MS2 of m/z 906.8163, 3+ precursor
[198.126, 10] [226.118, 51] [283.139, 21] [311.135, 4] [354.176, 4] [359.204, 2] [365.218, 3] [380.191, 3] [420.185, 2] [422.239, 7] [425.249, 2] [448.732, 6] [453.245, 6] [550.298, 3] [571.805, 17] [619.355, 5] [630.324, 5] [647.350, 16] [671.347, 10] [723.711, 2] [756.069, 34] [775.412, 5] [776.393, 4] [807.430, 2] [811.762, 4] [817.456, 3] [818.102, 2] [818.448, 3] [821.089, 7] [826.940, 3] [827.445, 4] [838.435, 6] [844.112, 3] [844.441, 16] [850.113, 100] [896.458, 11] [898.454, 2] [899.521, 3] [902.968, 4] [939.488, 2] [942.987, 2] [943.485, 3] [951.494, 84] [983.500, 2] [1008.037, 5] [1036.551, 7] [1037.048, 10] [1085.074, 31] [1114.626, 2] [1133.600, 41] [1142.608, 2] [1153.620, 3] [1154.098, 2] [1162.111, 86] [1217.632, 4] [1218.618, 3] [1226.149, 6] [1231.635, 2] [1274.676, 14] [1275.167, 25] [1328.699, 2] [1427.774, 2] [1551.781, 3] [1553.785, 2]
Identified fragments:
y3	359.204
y6	671.347
y8	896.458
y8 2+	448.732
y15	1551.781
y15 2+	776.393
y17 2+	902.968
y18 2+	951.494
y19 2+	1008.037
y20 2+	1036.551
y21 2+	1085.074
y22 2+	1133.600
y23 2+	1162.111
y24 2+	1226.149
y25 2+	1274.676
y25 3+	850.113
b5	453.245
b6	550.298
b7	647.350
b9	817.456
y18-NH3 2+	942.987
y24-NH3 2+	1217.632
b7-NH3	630.324
a5	425.249
a7	619.355
internal-PQ	226.118
internal-PQG	283.139
internal-PPGL	365.218
internal-PQGP	380.191
y18-NH3 2+ 13C	943.485
y20 2+ 13C	1037.048
y25 2+ 13C	1275.167
First choice: AVPQGPPGLPPRPPLSSSSPQPSQPSR
Probability: 99%
Modifications: none; Theoretical neutral mass: 2717.4249 Da; Precursor error: +0.8 ppm; Intensity explained: 78%; Cleavages seen: 13 of 26; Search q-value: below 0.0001; Species: Homo sapiens; Order not fixed by the main ion series: A1-V2, P11-R12, P13-S19, P20-Q21, P22-Q24, P25-R27

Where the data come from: The study covers Homo sapiens and Mus musculus. Enzymatic digestion was performed using trypsin. The measurements were made on Q Exactive.